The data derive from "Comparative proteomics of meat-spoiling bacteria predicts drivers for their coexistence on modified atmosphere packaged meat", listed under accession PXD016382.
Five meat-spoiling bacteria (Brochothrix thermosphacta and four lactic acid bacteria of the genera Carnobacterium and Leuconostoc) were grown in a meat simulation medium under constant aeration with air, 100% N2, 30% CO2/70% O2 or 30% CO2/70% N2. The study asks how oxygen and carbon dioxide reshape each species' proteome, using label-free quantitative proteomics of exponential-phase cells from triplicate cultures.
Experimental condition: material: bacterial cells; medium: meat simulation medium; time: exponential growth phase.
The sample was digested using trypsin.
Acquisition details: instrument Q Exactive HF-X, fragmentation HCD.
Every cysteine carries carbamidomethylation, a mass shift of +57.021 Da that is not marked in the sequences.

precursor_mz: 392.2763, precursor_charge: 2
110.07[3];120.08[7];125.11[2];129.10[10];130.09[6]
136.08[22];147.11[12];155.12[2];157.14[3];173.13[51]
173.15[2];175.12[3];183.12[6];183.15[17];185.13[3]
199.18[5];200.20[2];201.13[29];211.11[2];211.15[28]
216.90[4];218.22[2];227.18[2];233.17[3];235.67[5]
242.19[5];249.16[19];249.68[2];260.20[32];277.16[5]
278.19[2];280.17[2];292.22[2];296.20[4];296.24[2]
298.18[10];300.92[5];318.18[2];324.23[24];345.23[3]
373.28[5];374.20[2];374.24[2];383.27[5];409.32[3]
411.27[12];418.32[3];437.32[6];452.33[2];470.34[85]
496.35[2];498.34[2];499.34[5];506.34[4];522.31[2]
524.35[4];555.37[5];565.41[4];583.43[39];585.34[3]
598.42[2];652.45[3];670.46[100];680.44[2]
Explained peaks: 129.10 (y1-H2O), 130.09 (y1-NH3), 147.11 (y1), 173.13 (a2), 183.12 (b2-H2O), 183.15 (LP-CO internal), 199.18 (IL-CO internal), 201.13 (b2), 211.15 (LP internal), 227.18 (IL internal), 235.67 (y4²⁺), 242.19 (y2-H2O), 260.20 (y2), 280.17 (SLP-H2O internal), 292.22 (y5²⁺), 296.20 (b3-H2O), 298.18 (SLP internal), 324.23 (LPI internal), 373.28 (y3), 383.27 (prec-H2O²⁺), 411.27 (b4), 437.32 (LPIL internal), 452.33 (y4-H2O), 470.34 (y4), 496.35 (a5), 506.34 (b5-H2O), 524.35 (b5), 583.43 (y5), 652.45 (y6-H2O), 670.46 (y6)
Candidate: ISLPILK
Posterior probability: 0.99
Monoisotopic mass: 782.5266 Da
Bonds covered: 6 of 6
Order taken from the database: none